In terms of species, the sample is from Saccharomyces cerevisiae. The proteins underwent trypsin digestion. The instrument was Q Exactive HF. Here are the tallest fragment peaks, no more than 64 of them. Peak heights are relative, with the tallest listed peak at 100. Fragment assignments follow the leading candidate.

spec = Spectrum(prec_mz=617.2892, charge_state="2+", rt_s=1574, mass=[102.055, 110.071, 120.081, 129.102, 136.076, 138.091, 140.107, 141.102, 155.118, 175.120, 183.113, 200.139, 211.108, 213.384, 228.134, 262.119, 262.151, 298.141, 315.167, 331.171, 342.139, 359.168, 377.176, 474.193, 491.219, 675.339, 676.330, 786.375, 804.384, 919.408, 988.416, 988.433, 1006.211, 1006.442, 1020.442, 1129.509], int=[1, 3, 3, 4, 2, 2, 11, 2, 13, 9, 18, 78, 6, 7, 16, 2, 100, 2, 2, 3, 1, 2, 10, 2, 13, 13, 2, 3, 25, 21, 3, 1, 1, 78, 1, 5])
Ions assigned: y1 +R (175.12) | y2 +S (262.15) | y3 +D (377.18) | y4 +N (491.22) | y5 +K(+56.03) (675.34) | y6 +E (804.38) | y7 +D (919.41) | y8 +S (1006.44) | b2 +NL (228.13) | b3 +S (315.17) | y3-H2O (359.17) | y4-NH3 (474.19) | y6-H2O (786.38) | y8-H2O (988.43) | b2-NH3 (211.11) | b3-NH3 (298.14) | a2 (200.14) | imm(E) (102.06)
Proposed peptide: NLSDEK(+56.03)NDSR, highly likely, 90%
Modified residues: propionylation on K6 | Molecular formula: C48H80N16O22 | Calculated monoisotopic mass: 1232.5633 Da | Residues the ladder does not order: N1-L2